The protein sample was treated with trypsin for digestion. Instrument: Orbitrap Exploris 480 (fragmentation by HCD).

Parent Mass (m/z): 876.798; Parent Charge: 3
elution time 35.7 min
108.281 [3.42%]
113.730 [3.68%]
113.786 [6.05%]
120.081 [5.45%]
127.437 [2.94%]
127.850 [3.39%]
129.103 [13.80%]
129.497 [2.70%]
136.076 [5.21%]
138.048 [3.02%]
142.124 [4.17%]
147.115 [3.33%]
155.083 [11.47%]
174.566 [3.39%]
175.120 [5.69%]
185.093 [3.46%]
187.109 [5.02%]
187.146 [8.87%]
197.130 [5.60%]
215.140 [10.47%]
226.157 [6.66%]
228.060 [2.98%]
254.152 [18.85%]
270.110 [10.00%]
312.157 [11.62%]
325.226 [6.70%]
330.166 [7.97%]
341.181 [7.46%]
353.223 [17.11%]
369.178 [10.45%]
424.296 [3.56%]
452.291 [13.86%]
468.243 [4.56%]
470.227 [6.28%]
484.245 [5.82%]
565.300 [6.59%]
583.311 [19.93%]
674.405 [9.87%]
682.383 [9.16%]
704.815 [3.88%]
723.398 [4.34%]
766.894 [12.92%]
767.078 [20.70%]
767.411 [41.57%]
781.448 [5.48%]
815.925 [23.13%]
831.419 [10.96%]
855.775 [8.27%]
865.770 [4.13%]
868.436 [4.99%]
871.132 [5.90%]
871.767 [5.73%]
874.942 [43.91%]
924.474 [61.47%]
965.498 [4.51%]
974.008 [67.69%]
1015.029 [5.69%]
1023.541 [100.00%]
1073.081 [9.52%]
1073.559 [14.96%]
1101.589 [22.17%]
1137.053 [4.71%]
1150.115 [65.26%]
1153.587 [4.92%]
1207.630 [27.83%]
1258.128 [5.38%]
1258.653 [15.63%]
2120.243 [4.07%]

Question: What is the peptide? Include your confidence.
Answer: ITDPGVVVVSESGINSREDMLALAR
Confidence: near certain
Could also be: nothing close

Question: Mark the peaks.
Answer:
y1 +R: 175.120
y6: 674.405
y14++: 766.894
y15++ +E: 831.419
y16++ +S: 874.942
y17++ +V: 924.474
y18++ +V: 974.008
y19++ +V: 1023.541
y20++ +V: 1073.081
y21++ +G: 1101.589
y22++ +P: 1150.115
y22+++: 767.078
y23++ +D: 1207.630
b2 +IT: 215.140
b3 +D: 330.166
b5 +PG: 484.245
b6 +V: 583.311
b7 +V: 682.383
b8 +V: 781.448
y18-NH3++: 965.498
y19-NH3++: 1015.029
b2-H2O: 197.130
b3-H2O: 312.157
b6-H2O: 565.300
a2: 187.146
parent-NH3+++: 871.132
int(PG): 155.083
int(VS): 187.109
int(PGV): 254.152
int(DPG): 270.110
int(PGVV): 353.223
int(DPGV): 369.178
int(PGVVV): 452.291
y22+++ isotope: 767.411